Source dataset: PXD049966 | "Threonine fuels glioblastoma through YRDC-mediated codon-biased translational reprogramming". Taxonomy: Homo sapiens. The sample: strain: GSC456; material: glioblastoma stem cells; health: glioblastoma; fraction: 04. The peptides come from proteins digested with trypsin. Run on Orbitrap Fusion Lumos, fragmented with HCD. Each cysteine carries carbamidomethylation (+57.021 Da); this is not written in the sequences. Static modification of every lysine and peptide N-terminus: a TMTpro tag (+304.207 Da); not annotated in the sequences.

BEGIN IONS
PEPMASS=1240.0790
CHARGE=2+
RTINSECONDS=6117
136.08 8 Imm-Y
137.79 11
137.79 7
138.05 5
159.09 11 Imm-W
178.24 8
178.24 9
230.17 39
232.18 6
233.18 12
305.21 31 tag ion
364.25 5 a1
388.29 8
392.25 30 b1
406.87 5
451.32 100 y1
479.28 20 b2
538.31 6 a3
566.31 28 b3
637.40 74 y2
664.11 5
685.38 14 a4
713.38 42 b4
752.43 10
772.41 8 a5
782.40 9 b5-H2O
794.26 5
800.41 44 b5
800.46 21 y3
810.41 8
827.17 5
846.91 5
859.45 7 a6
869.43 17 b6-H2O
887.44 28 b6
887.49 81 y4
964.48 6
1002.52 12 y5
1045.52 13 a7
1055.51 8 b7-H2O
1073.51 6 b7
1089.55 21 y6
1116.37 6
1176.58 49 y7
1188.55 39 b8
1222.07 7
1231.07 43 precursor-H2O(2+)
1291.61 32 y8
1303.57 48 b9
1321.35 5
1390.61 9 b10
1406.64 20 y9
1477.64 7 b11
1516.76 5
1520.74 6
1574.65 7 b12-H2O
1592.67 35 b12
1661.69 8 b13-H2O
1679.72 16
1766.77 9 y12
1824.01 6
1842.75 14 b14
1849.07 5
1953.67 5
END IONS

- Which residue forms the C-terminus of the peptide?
  K = lysine.

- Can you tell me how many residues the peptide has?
  Its length is 16 residues.

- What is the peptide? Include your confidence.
  SSSFSSWDDSSDSYWK (confident, 99%)

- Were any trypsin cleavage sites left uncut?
  No, none.

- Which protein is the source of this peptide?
  ADP-ribosylation factor GTPase-activating protein 3 (ARFGAP3, Q9NP61), residues 365 to 380.

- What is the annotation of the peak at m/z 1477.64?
  The m/z 1477.64 peak is b11, meaning the first 11 residues (SSSFSSWDDSS), charge 1+.